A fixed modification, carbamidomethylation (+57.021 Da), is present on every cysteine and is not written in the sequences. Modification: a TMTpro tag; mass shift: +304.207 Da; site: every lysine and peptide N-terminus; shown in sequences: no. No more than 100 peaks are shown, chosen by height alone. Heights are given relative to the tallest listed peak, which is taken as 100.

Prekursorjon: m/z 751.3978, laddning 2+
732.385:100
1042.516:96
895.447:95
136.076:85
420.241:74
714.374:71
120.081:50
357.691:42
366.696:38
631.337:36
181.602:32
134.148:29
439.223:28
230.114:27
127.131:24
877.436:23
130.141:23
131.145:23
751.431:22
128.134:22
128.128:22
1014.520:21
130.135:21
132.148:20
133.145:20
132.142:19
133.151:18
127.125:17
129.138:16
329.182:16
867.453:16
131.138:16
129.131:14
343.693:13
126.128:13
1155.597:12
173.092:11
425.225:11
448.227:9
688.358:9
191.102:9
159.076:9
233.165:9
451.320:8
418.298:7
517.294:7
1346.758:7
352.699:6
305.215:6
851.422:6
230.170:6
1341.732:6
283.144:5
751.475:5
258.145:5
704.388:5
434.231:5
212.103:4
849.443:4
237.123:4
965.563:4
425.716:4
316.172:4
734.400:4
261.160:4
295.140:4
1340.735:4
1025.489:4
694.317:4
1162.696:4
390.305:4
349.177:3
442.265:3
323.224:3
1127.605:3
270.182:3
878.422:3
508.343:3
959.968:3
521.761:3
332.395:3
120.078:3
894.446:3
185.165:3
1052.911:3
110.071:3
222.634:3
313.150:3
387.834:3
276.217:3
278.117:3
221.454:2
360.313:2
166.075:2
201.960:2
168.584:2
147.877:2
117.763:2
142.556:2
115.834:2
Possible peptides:
* DPNTYFIVGTA: 99%
Modified residues: only the fixed ones | Theoretical neutral mass: 1500.7785 Da | Intensity explained: 75% | Bonds covered: 8 of 10 | Neutral mass: 1500.781 Da
Ion assignments: 120.081 is immonium F | 126.128 is tag reporter | 127.125 is tag reporter | 127.131 is tag reporter | 128.128 is tag reporter | 128.134 is tag reporter | 129.131 is tag reporter | 129.138 is tag reporter | 130.135 is tag reporter | 130.141 is tag reporter | 131.138 is tag reporter | 131.145 is tag reporter | 132.142 is tag reporter | 132.148 is tag reporter | 133.145 is tag reporter | 133.151 is tag reporter | 134.148 is tag reporter | 136.076 is immonium Y | 159.076 is internal GT | 173.092 is y2-H2O | 191.102 is y2 | 212.103 is internal PN | 230.114 is y3-H2O | 233.165 is internal FI-CO | 258.145 is internal VGT | 261.160 is internal FI | 270.182 is internal IVG | 295.140 is internal PNT-H2O | 305.215 is cleaved tag | 313.150 is internal PNT | 329.182 is y4-H2O | 420.241 is b1 | 442.265 is y5-H2O | 517.294 is b2 | 631.337 is b3 | 704.388 is a4 | 714.374 is b4-H2O | 732.385 is b4 | 867.453 is a5 | 877.436 is b5-H2O | 878.422 is b5-NH3 | 895.447 is b5 | 1014.520 is a6 | 1025.489 is b6-NH3 | 1042.516 is b6 | 1127.605 is a7 | 1155.597 is b7

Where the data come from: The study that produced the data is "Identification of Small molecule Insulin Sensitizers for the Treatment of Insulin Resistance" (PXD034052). Sample: Mus musculus. Conditions of this sample: multiplex: pooled TMTpro-16plex channels of mixed experimental conditions. Peptides were generated by digestion with trypsin. The mass spectrometer used was Orbitrap Eclipse, with HCD as the fragmentation method.